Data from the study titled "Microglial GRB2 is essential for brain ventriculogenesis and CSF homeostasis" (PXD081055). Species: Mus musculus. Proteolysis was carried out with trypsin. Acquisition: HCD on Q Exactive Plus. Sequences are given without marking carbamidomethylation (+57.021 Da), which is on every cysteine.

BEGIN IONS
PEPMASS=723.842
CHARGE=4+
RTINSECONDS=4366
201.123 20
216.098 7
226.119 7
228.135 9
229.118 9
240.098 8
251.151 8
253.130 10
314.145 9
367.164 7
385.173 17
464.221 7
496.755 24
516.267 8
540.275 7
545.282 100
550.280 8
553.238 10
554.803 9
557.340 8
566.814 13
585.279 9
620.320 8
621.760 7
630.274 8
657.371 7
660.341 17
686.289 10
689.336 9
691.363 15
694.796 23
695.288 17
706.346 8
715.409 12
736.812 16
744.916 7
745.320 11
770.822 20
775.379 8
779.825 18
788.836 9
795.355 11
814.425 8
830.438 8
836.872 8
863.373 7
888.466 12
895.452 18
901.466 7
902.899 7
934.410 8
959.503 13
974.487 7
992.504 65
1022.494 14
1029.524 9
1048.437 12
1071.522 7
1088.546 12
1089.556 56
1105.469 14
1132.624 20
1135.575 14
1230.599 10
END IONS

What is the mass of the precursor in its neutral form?
2891.339 Da. Working: subtract the proton mass 1.00728 from the m/z, then multiply by 4.

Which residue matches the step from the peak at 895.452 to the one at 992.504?
Peak-to-peak difference 97.052; matches proline (P), residue mass 97.053.

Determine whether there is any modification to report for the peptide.
No.

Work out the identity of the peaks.
b2 201.12
LN internal 228.14
PGET internal 385.17
b5-H2O 464.22
y10++ 496.76
y11++ 545.28
b11++ 553.24
y6 620.32
b13-NH3++ 621.76
b13++ 630.27
b14-NH3++ 686.29
y7 691.36
b14++ 694.80
b15-NH3++ 736.81
b15++ 745.32
b16-H2O++ 779.83
b16++ 788.84
b17-NH3++ 836.87
b8 863.37
y9 895.45
b9 934.41
y10-H2O 974.49
y10 992.50
b10 1048.44
y11 1089.56
b11 1105.47

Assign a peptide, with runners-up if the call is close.
LSHSGDHEANGPGETSLNPPGFATATAEK
Match probability: 99%

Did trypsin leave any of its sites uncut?
There are none.

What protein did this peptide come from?
Microtubule-associated protein 1A (Map1a, Q9QYR6), residues 2329 to 2357.